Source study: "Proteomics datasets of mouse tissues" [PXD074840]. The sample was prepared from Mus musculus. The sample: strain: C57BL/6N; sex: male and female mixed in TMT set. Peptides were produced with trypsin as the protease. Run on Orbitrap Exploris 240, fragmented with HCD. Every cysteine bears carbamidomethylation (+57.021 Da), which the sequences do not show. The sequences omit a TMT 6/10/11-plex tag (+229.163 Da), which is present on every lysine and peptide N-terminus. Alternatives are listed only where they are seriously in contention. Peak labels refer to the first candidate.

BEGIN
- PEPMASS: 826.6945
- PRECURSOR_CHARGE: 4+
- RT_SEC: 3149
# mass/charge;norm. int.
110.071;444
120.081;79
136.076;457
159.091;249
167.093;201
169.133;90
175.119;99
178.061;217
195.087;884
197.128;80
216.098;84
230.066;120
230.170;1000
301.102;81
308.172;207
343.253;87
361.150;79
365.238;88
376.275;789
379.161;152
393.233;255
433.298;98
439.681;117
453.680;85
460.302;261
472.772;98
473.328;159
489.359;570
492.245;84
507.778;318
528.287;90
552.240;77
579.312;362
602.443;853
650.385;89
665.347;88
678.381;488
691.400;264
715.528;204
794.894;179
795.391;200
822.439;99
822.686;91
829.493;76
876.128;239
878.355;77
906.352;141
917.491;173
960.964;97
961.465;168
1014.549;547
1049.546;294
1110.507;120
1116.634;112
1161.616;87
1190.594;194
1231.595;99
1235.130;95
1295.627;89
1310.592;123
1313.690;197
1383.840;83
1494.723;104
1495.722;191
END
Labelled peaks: 376.28 y_1, 433.30 y_2, 460.30 y_4^2+, 1313.69 y_16^2+, 876.13 y_16^3+, 393.23 b_1, 579.31 b_2, 678.38 b_3, 365.24 a_1, 650.39 a_3, 822.44 prec-NH3^4+, 136.08 imm. Y, 159.09 imm. W, 230.17 cleaved tag, 822.69 prec-NH3^4+ 13C
Possible identities:
  YWVPVEYEEEEKTEDKEGK [strong]
Formula: C139[13C]16H235N27[15N]4O47; Calculated mass: 3302.7370 Da; Precursor mass error: +3.6 ppm; From protein: Protein flightless-1 homolog (Flii, Q9JJ28); Organism: Mus musculus; Measured neutral mass: 3302.749 Da; Order taken from the database: P4-D15, K16-E17